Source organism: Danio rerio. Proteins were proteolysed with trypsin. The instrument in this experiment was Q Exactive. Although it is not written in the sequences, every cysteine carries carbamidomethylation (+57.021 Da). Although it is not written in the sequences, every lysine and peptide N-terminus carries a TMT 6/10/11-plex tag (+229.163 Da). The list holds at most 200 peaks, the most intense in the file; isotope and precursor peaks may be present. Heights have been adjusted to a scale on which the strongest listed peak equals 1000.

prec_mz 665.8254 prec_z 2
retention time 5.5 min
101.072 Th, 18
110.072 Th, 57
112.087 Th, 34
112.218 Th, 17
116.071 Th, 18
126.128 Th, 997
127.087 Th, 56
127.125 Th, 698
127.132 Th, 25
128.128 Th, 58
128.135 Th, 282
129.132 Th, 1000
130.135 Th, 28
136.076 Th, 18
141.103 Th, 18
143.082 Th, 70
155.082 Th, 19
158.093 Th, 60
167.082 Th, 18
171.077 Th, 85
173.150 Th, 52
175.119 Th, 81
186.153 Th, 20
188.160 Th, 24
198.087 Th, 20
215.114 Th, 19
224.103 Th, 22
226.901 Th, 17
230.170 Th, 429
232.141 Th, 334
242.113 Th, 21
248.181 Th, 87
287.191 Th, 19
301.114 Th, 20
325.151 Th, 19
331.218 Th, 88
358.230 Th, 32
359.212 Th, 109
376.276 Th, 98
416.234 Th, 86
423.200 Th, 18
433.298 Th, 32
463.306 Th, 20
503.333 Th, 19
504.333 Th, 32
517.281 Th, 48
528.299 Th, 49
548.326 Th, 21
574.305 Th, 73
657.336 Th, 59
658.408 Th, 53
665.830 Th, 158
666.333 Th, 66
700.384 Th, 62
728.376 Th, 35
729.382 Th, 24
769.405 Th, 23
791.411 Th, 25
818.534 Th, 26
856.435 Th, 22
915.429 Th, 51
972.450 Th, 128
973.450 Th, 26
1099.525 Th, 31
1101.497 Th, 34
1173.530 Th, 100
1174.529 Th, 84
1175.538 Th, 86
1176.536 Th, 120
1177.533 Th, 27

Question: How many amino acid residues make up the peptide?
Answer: It contains 12 residues.

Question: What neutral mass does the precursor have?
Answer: 1329.636 Da, found by subtracting 1.00728 from the m/z and multiplying the difference by 2.

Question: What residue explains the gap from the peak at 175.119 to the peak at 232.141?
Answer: Peak-to-peak difference 57.022; matches glycine (G), residue mass 57.021.

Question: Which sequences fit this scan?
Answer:
1. EGPSGAAGQDGR 99%

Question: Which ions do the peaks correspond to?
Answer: Q immonium (101.072), R-NH3 immonium (112.087), tag reporter (126.128), tag reporter (127.125), tag reporter (127.132), tag reporter (128.128), tag reporter (128.135), tag reporter (129.132), tag reporter (130.135), y1-NH3 (158.093), y1 (175.119), y2-NH3 (215.114), internal GPS-H2O (224.103), whole tag (230.170), y2 (232.141), internal GPS (242.113), internal GQD (301.114), a1 (331.218), b1 (359.212), b2 (416.234), b5 (657.336), precursor++ (665.830), precursor++ isotope (666.333), a6 (700.384), b6 (728.376), b6 isotope (729.382), b8 (856.435), y10 (915.429), y11 (972.450), y11 isotope (973.450), b10 (1099.525)

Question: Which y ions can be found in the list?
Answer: y1, y2, y10 and y11.

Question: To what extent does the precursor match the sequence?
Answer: The theoretical value, m/z 665.8311, yields a relative error of -8.5 ppm.

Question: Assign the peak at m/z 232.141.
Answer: The peak at m/z 232.141 is y2: the last 2 residues (GR), charge 1+.

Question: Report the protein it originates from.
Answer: Collagen alpha-2(I) chain isoform X1 (col1a2, Q6IQX2), residues 455 to 466.